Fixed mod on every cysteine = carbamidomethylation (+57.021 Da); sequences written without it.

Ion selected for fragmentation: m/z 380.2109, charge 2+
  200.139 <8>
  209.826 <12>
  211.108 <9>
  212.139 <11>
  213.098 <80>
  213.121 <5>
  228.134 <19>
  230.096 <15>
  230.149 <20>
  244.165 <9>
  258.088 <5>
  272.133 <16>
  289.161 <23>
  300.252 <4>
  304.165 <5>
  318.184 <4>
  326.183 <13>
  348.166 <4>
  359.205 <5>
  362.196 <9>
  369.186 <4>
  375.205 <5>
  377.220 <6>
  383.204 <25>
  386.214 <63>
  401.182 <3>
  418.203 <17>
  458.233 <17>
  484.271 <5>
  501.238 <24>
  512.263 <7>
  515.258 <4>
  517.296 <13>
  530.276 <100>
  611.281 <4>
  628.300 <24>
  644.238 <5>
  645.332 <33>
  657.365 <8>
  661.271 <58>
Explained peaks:
212.139  b2-18
213.098  y2
213.121  b2-17
228.134  internal-GIG
230.149  b2
318.184  internal-FGI
326.183  y3
359.205  b3-18
375.205  internal-FGIG
377.220  b3
383.204  y4
530.276  y5
Best hit: TKFGIGH
Match confidence: 0.90
Other candidates: none in contention
Formula: C35H54N10O9 | Precursor mass error: -0.4 ppm | Explained intensity: 42% | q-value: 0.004 | Cleavage: one end was not made by the enzyme

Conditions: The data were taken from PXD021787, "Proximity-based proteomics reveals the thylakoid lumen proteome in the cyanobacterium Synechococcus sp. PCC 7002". The study covers Synechococcus sp. and Picosynechococcus sp. PCC 7002. Sample conditions: strain: PCC 7002; material: cells; medium: A+ medium, 37 °C, continuous light; treatment: biotin-phenol 2.5 mM 30 min then H2O2 10 mM 1 min (APEX2 labelling); extract: streptavidin enrichment of biotinylated proteins, on-bead trypsin digest. Cleaved with trypsin. MS instrument: Q Exactive HF-X. These are deconvoluted peaks, so an ion of higher charge, the precursor included, can appear at its 1+ m/z.